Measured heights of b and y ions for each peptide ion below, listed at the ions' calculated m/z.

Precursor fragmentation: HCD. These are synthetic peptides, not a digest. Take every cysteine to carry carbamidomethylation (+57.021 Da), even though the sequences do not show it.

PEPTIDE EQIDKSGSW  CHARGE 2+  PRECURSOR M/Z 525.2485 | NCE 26
#1 205.097 = 340 y(1)
#2 258.108 = 270 b(2)
#3 292.129 = 130 y(2)
#4 349.151 = 20 y(3)
#5 371.193 = 30 b(3)
#6 396.698 = 170 y(7) 2+
#7 436.183 = 80 y(4)
#8 460.727 = 30 y(8) 2+
#9 564.278 = 200 y(5)
#10 679.305 = 1000 y(6)
#11 758.368 = 10 b(7)
#12 792.389 = 850 y(7)
#13 845.400 = 40 b(8)

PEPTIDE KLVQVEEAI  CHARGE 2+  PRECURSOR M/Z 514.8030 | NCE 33
#1 132.102 = 1000 y(1)
#2 203.139 = 420 y(2)
#3 235.160 = 10 b(4) 2+
#4 242.186 = 120 b(2)
#5 332.182 = 20 y(3)
#6 341.255 = 140 b(3)
#7 349.216 = 60 b(6) 2+
#8 413.737 = 20 b(7) 2+
#9 461.224 = 20 y(4)
#10 469.313 = 70 b(4)
#11 560.293 = 20 y(5)
#12 568.382 = 230 b(5)
#13 697.424 = 210 b(6)
#14 826.467 = 370 b(7)
#15 897.504 = 280 b(8)

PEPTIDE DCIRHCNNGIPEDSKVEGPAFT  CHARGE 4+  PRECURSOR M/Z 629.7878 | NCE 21
#1 120.066 = 360 y(1)
#2 267.134 = 200 y(2)
#3 492.245 = 50 y(5)
#4 564.227 = 70 b(9) 2+
#5 620.769 = 1000 b(10) 2+
#6 632.621 = 30 b(16) 3+
#7 675.635 = 60 b(17) 3+
#8 694.642 = 160 b(18) 3+
#9 733.817 = 30 b(12) 2+
#10 750.672 = 990 b(20) 3+
#11 791.330 = 120 b(13) 2+
#12 799.695 = 580 b(21) 3+
#13 948.428 = 40 b(16) 2+
#14 1125.505 = 40 b(20) 2+
#15 1240.531 = 40 b(10)

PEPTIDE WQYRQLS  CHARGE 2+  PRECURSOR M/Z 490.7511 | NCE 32
#1 106.050 = 60 y(1)
#2 219.134 = 30 y(2)
#3 315.145 = 90 b(2)
#4 381.688 = 50 b(5) 2+
#5 503.294 = 110 y(4)
#6 634.310 = 30 b(4)
#7 666.357 = 1000 y(5)
#8 762.368 = 130 b(5)
#9 794.416 = 660 y(6)

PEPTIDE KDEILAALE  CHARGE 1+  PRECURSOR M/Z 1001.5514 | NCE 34
#1 148.060 = 30 y(1)
#2 244.129 = 720 b(2)
#3 261.145 = 80 y(2)
#4 332.182 = 30 y(3)
#5 373.172 = 390 b(3)
#6 403.219 = 20 y(4)
#7 486.256 = 710 b(4)
#8 516.303 = 20 y(5)
#9 599.340 = 580 b(5)
#10 629.387 = 10 y(6)
#11 670.377 = 740 b(6)
#12 741.414 = 1000 b(7)
#13 854.498 = 430 b(8)

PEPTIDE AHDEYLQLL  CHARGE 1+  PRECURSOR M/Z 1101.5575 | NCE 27
#1 209.103 = 150 b(2)
#2 324.130 = 150 b(3)
#3 373.245 = 30 y(3)
#4 453.173 = 370 b(4)
#5 616.236 = 740 b(5)
#6 729.320 = 790 b(6)
#7 857.379 = 1000 b(7)
#8 970.463 = 880 b(8)
#9 1030.520 = 30 y(8)

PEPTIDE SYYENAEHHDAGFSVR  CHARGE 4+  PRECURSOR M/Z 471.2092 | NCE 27
#1 175.119 = 158 y(1)
#2 181.113 = 35 y(3) 2+
#3 251.103 = 193 b(2)
#4 274.187 = 53 y(2)
#5 361.219 = 263 y(3)
#6 444.720 = 105 y(8) 2+
#7 490.224 = 88 y(13) 3+
#8 508.288 = 88 y(4)
#9 513.249 = 263 y(9) 2+
#10 544.578 = 877 y(14) 3+
#11 565.309 = 281 y(5)
#12 577.771 = 88 y(10) 2+
#13 598.933 = 70 y(15) 3+
#14 613.289 = 228 y(11) 2+
#15 636.346 = 158 y(6)
#16 670.311 = 1000 y(12) 2+
#17 687.771 = 53 b(12) 2+
#18 734.832 = 491 y(13) 2+
#19 751.373 = 123 y(7)
#20 816.363 = 70 y(14) 2+
#21 888.432 = 123 y(8)
#22 1025.491 = 53 y(9)

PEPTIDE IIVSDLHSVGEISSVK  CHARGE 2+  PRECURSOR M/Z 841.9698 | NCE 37
#1 147.113 = 580 y(1)
#2 227.175 = 1000 b(2)
#3 246.181 = 130 y(2)
#4 326.244 = 80 b(3)
#5 333.213 = 140 y(3)
#6 420.245 = 240 y(4)
#7 521.780 = 130 y(10) 2+
#8 528.303 = 140 b(5)
#9 533.329 = 80 y(5)
#10 662.372 = 40 y(6)
#11 679.352 = 70 y(13) 2+
#12 719.393 = 310 y(7)
#13 778.446 = 80 b(7)
#14 818.462 = 250 y(8)
#15 865.478 = 80 b(8)
#16 905.494 = 490 y(9)
#17 1042.553 = 290 y(10)
#18 1150.610 = 200 b(11)
#19 1270.664 = 60 y(12)
#20 1357.696 = 150 y(13)
#21 1456.764 = 80 y(14)

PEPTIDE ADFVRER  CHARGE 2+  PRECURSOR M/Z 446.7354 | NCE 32
#1 175.119 = 220 y(1)
#2 187.071 = 80 b(2)
#3 280.169 = 30 y(4) 2+
#4 304.162 = 60 y(2)
#5 334.140 = 60 b(3)
#6 353.703 = 1000 y(5) 2+
#7 411.217 = 70 y(6) 2+
#8 460.263 = 20 y(3)
#9 559.331 = 20 y(4)
#10 589.309 = 40 b(5)
#11 706.399 = 20 y(5)
#12 718.352 = 40 b(6)